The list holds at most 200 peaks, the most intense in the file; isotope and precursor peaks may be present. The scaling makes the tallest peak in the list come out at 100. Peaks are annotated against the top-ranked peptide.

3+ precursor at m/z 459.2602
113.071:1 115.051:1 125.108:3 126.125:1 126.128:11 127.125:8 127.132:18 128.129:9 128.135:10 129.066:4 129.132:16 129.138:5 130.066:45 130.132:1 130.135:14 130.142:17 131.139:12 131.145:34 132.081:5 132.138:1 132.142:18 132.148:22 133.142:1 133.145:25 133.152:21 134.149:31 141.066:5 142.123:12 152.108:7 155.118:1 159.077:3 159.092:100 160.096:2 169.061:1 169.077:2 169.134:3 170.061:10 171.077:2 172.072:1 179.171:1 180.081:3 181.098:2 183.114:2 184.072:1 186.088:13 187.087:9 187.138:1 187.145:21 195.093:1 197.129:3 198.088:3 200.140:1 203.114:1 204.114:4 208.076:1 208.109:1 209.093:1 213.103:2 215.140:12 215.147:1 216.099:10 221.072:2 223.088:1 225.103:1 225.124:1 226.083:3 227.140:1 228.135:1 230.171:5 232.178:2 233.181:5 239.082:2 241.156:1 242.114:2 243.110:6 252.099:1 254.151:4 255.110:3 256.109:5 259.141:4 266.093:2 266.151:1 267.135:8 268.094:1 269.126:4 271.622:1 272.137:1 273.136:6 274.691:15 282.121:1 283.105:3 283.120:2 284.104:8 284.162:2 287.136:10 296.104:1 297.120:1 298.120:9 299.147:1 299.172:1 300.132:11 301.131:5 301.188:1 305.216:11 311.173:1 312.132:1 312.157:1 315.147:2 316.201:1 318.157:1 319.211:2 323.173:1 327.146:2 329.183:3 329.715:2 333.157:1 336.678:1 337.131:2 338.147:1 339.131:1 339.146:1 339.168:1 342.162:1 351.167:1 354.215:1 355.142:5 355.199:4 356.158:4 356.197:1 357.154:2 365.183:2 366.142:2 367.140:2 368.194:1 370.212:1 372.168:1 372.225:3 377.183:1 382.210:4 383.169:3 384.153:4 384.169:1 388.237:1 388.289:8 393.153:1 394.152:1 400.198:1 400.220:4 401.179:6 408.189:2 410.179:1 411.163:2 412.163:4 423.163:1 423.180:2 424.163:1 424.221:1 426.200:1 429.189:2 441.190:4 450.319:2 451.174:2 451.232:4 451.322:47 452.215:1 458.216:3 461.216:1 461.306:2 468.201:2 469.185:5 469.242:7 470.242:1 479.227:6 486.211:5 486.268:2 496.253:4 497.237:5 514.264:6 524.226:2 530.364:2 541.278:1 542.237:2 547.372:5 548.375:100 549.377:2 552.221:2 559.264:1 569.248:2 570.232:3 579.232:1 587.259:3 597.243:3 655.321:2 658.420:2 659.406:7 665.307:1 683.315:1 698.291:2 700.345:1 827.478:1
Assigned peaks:
451.322: y1
548.375: y2
274.691: y2^2
215.140: b2
329.183: b4
400.220: b5
514.264: b6
700.345: b7
530.364: y2-18
658.420: y3-18
659.406: y3-17
197.129: b2-18
254.151: b3-18
311.173: b4-18
382.210: b5-18
496.253: b6-18
497.237: b6-17
683.315: b7-17
187.145: a2
301.188: a4
372.225: a5
486.268: a6
115.051: GG internal
129.066: GA internal
141.066: TG-18 internal
159.077: TG internal
186.088: AN internal
198.088: TGG-18 internal
216.099: TGG internal
243.110: GAN internal
273.136: NW-28 internal
287.136: TGGA internal
300.132: GGAN internal
301.131: NW internal
315.147: WQ internal
372.168: ANW internal
429.189: NWQ internal
159.092: imm(W)
305.216: whole tag
126.125: reporter ion
126.128: reporter ion
127.125: reporter ion
127.132: reporter ion
128.129: reporter ion
128.135: reporter ion
129.132: reporter ion
129.138: reporter ion
130.132: reporter ion
130.135: reporter ion
130.142: reporter ion
131.139: reporter ion
131.145: reporter ion
132.138: reporter ion
132.142: reporter ion
132.148: reporter ion
133.142: reporter ion
133.145: reporter ion
133.152: reporter ion
134.149: reporter ion
160.096: imm(W) iso1
549.377: y2 iso1
Best candidate: LTGGANWQPK[TMTpro] (99%)
Bonds covered: 7 of 9
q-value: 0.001
Taxon: Mus musculus
Observed mass: 1374.759 Da
Residues the ladder does not order: L1-T2

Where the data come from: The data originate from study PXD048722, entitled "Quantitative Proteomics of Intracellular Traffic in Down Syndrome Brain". The sample material stems from Mus musculus. Sample conditions: strain: Ts65Dn x B6C3F1 offspring; material: cerebral cortex synaptic fraction; extract: Triton-insoluble synaptic fraction. The peptides come from proteins digested with trypsin. The mass spectrometer was Orbitrap Fusion.